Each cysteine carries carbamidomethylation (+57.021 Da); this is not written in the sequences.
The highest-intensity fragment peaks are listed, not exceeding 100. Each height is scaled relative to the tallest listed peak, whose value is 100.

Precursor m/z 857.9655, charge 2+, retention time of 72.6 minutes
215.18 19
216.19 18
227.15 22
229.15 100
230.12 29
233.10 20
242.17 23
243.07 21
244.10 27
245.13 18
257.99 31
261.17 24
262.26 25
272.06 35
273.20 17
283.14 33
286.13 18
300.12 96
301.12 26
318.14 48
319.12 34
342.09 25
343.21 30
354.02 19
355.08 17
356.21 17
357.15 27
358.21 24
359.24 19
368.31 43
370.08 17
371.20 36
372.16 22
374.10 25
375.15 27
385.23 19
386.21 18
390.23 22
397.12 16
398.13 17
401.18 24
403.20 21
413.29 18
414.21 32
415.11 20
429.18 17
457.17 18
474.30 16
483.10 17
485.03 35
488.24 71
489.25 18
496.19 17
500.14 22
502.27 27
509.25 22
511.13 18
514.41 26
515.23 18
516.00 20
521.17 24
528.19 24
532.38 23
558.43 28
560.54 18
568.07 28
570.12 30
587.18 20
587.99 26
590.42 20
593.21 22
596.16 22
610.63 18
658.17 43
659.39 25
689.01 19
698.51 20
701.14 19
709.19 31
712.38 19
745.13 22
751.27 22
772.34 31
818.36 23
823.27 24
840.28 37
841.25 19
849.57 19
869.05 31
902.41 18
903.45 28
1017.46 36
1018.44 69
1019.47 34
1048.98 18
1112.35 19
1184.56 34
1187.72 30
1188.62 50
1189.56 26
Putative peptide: NGGALDGIDMLAVLLSR - 99%
PTMs: none; Error: +4.7 ppm; Share of listed intensity explained: 29%; Bond coverage: 12 of 16; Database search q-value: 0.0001; From protein: UPF0750 membrane protein YdeO (ydeO, P96672); Location: 134-150; Residues the ladder does not order: N1-G2, G7-I8, M10-L11, S16-R17
Annotation:
* 262.26 = y_2
* 375.15 = y_3
* 488.24 = y_4
* 587.18 = y_5
* 658.17 = y_6
* 902.41 = y_8
* 1017.46 = y_9
* 1187.72 = y_11
* 772.34 = y_15 2+
* 229.15 = b_3
* 300.12 = b_4
* 413.29 = b_5
* 528.19 = b_6
* 698.51 = b_8
* 244.10 = y_2-H2O
* 357.15 = y_3-H2O
* 283.14 = b_4-NH3
* 511.13 = b_6-NH3
* 568.07 = b_7-NH3
* 272.06 = a_4
* 385.23 = a_5
* 489.25 = y_4 M+1

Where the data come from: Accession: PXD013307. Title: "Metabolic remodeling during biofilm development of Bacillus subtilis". This one is from Bacillus subtilis subsp. subtilis NCIB 3610 = ATCC 6051 = DSM 10. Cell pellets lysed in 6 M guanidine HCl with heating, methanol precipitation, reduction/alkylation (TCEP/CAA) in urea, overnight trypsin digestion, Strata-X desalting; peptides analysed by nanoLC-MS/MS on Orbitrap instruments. The sample: strain: NCIB 3610; material: pellicle biofilm cells; time: 28 h. Proteolytic enzyme: trypsin. The fragments were produced by HCD. Fragment tolerance: 0.5 m/z.